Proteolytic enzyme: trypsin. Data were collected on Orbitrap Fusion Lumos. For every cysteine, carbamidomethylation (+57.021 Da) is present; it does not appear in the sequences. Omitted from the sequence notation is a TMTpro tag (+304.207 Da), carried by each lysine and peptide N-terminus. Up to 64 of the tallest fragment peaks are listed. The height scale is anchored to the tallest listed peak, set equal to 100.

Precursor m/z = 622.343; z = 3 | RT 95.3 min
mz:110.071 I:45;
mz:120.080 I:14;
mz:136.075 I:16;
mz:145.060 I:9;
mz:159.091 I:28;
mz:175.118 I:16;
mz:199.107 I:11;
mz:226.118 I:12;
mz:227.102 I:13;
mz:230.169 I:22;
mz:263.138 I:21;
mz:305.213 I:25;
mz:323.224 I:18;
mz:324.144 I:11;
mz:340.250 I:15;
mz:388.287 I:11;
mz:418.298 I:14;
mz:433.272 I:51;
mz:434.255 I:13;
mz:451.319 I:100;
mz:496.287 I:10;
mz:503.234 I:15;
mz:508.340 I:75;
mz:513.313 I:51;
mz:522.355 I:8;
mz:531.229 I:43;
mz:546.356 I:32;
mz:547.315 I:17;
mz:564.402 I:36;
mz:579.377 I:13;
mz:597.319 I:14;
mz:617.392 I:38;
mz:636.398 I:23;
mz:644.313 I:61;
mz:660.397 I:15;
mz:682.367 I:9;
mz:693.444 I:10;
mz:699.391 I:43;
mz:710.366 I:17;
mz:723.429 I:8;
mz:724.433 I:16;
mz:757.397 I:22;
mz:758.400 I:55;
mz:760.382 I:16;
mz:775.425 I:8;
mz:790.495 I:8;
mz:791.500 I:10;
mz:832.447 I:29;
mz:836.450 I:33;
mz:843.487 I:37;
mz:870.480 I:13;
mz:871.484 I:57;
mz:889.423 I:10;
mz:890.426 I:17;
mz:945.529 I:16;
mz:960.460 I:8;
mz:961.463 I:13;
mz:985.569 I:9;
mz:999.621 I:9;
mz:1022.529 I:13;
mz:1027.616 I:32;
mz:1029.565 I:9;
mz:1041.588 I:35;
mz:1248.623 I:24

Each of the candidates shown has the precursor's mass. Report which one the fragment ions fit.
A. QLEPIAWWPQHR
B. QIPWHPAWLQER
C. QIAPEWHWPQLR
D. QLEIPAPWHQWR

Candidate C: QIAPEWHWPQLR. Matched b and y ions: 3 for A, 3 for B, 11 for C and 3 for D.

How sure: 99%
Annotated peaks: 110.07 = imm. H; 159.09 = imm. W; 175.12 = y1; 305.21 = whole tag; 433.27 = b1; 496.29 = y4-NH3; 513.31 = y4; 546.36 = b2; 617.39 = b3; 682.37 = y5-NH3; 699.39 = y5; 836.45 = y6; 843.49 = b5; 1022.53 = y7; 1029.57 = b6; 1248.62 = y9
Further peaks fit a co-eluting peptide: EYYEALPELK, 3+, precursor 621.68. Ions: 451.32 = y1; 564.40 = y2; 597.32 = b2; 693.44 = y3; 760.38 = b3; 790.50 = y4; 889.42 = b4; 960.46 = b5